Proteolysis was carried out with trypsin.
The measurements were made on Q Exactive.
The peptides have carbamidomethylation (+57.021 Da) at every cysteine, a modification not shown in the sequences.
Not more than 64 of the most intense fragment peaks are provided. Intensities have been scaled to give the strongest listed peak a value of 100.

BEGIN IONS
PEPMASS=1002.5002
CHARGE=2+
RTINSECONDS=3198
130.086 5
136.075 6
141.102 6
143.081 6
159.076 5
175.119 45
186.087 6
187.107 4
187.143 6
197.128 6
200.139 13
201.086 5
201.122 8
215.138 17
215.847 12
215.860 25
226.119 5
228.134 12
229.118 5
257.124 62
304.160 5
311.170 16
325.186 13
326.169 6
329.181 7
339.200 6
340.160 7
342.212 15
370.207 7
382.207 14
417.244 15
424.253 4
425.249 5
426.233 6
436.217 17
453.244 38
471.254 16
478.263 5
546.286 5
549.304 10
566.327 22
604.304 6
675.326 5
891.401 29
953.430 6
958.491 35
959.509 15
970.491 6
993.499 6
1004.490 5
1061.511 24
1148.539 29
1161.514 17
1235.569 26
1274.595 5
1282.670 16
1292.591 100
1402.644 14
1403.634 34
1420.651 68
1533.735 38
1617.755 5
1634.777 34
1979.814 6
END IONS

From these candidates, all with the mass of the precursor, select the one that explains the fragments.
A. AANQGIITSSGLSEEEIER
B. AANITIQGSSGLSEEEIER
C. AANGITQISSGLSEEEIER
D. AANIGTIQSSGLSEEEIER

B; AANITIQGSSGLSEEEIER. Number of matched b and y ions: 12 for A, 18 for B, 12 for C and 14 for D.

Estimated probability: 0.99
Fragment matches: y1 175.119, y2 304.160, y3 417.244, y4 546.286, y5 675.326, y7 891.401, y8 1004.490, y9 1061.511, y10 1148.539, y11 1235.569, y12 1292.591, y13 1420.651, y14 1533.735, y15 1634.777, b2 143.081, b3 257.124, b4 370.207, b5 471.254, y13-H2O 1402.644, y13-NH3 1403.634, y15-NH3 1617.755, b5-H2O 453.244, b6-H2O 566.327, a4 342.212, internal AN 186.087, internal IT-CO 187.143, internal IT-H2O 197.128, internal NI-CO 200.139, internal LS 201.122, internal IT 215.138, internal NI 228.134, internal NIT-H2O 311.170, internal NIT 329.181